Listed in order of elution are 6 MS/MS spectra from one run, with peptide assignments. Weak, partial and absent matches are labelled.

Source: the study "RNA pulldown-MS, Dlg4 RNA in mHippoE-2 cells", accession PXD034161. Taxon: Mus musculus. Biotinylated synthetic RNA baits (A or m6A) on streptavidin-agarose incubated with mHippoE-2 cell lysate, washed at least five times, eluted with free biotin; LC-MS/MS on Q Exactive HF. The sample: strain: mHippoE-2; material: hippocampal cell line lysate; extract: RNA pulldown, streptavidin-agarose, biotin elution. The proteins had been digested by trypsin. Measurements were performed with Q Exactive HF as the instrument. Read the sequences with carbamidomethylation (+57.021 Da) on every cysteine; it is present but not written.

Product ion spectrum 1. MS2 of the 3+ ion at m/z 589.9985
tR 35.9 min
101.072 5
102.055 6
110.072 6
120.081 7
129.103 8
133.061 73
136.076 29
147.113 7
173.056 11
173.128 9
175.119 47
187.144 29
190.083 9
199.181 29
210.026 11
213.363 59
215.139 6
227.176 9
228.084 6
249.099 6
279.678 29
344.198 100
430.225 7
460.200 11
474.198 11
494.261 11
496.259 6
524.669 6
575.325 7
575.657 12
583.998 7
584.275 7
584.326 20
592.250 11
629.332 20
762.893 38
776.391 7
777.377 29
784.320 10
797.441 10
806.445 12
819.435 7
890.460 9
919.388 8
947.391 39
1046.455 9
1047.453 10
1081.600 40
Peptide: IIQRPVTTGDEGGLRR [0.90]
PTMs: none
Mass error: -0.8 ppm
Explained intensity: 45%
Source protein: Helicase-like transcription factor (Hltf, Q6PCN7)
Position in protein: 611-626
Protein's organism: Mus musculus
Neutral mass: 1766.974 Da
Identified fragments: y1 at 175.119; y5²⁺ at 279.678; y6²⁺ at 344.198; y8²⁺ at 430.225; y12²⁺ at 629.332; b2 at 227.176; b10 at 1081.600; b15²⁺ at 797.441; y14-NH3²⁺ at 762.893; y15-NH3²⁺ at 819.435; a2 at 199.181; precursor-H2O³⁺ at 583.998; precursor-NH3³⁺ at 584.326; internal GD at 173.056; immonium Q at 101.072; immonium E at 102.055

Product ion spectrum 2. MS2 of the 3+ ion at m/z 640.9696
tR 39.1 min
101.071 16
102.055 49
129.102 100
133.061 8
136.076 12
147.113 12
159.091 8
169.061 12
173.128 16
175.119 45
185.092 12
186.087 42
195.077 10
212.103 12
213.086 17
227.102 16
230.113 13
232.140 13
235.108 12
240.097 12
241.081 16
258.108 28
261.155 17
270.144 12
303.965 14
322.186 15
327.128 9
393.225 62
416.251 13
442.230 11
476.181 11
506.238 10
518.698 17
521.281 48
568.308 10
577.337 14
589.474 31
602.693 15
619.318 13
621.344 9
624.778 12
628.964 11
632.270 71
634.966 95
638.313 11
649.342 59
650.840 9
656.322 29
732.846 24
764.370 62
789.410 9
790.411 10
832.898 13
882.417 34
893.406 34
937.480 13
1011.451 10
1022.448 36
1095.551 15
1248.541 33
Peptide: QESLKSPEEEDQQAFR [0.99]
PTMs: none
Mass error: +0.5 ppm
Explained intensity: 56%
Source protein: Nestin (Nes, Q6P5H2)
Protein's organism: Mus musculus
Neutral mass: 1919.887 Da
Identified fragments: y1 at 175.119; y2 at 322.186; y3 at 393.225; y4 at 521.281; y5 at 649.342; y6 at 764.370; y7 at 893.406; y8 at 1022.448; y10 at 1248.541; y10²⁺ at 624.778; b2 at 258.108; b2-H2O at 240.097; b2-NH3 at 241.081; b3-H2O at 327.128; b5-H2O at 568.308; b6-NH3 at 656.322; b8-NH3 at 882.417; b9-NH3 at 1011.451; b9-NH3²⁺ at 506.238; a1 at 101.071; a2 at 230.113; precursor-H2O³⁺ at 634.966; internal SP at 185.092; internal PE at 227.102; internal SLKS at 416.251; internal KSPE at 442.230; immonium E at 102.055

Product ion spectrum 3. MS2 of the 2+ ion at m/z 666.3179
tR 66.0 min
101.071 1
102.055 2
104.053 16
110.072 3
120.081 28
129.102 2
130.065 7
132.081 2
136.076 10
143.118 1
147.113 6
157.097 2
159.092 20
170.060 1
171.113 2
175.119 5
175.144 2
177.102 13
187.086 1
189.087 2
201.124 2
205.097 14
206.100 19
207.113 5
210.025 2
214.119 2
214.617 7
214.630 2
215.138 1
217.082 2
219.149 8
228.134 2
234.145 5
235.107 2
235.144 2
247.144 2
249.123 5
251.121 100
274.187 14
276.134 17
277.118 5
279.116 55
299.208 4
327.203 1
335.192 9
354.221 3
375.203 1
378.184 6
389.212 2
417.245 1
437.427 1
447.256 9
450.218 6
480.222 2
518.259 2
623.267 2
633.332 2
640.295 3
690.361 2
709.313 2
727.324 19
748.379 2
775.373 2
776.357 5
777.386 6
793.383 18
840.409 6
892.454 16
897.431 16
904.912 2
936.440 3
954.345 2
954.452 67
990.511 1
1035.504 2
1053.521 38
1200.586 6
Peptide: none found
Neutral mass: 1330.621 Da

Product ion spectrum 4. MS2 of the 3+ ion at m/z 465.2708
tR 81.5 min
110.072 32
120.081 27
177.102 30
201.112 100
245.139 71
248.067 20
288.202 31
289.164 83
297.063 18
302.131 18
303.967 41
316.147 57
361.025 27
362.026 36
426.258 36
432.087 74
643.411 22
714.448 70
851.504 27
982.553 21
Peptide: INALMHALIELR [0.90]
PTMs: none
Mass error: -0.4 ppm
Explained intensity: 28%
Source protein: Helicase-like transcription factor (Hltf, Q6PCN7)
Position in protein: 829-840
Protein's organism: Mus musculus
Neutral mass: 1392.791 Da
Identified fragments: y2 at 288.202; y5 at 643.411; y6 at 714.448; y7 at 851.504; y7²⁺ at 426.258; y8 at 982.553; immonium H at 110.072

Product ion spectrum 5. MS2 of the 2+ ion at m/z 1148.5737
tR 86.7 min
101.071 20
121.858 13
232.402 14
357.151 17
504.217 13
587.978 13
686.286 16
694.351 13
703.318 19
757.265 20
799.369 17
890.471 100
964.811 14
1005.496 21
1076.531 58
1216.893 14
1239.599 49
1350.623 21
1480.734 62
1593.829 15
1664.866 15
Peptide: NNQFQALLQYADPVNAQYAK [0.99]
PTMs: none
Mass error: +1.9 ppm
Explained intensity: 84%
Source protein: Polypyrimidine tract-binding protein 3 (Ptbp3, Q8BHD7)
Position in protein: 188-207
Protein's organism: Mus musculus
Neutral mass: 2295.133 Da
Identified fragments: y6 at 694.351; y8 at 890.471; y9 at 1005.496; y10 at 1076.531; y11 at 1239.599; y13 at 1480.734; y14 at 1593.829; y15 at 1664.866; b3 at 357.151; b4 at 504.217; b6 at 703.318; y12-NH3 at 1350.623; b6-NH3 at 686.286; b7-NH3 at 799.369; immonium Q at 101.071

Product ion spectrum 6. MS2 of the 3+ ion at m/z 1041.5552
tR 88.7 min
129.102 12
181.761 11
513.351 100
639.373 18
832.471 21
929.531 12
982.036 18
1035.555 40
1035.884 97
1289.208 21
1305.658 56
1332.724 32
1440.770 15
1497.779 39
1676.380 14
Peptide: KDGSASGTTLLEALDCILPPTRPTDKPLR [0.90]
PTMs: only the fixed ones
Mass error: -0.1 ppm
Explained intensity: 87%
Source protein: Elongation factor 1-alpha 1 (Eef1a1, P10126)
Position in protein: 219-247
Protein's organism: Mus musculus
Neutral mass: 3121.644 Da
Identified fragments: y4 at 513.351; y11²⁺ at 639.373; y14²⁺ at 832.471; y17²⁺ at 982.036; y23²⁺ at 1289.208; y24²⁺ at 1332.724; y28²⁺ at 1497.779; b25²⁺ at 1305.658; precursor-H2O³⁺ at 1035.555; precursor-NH3³⁺ at 1035.884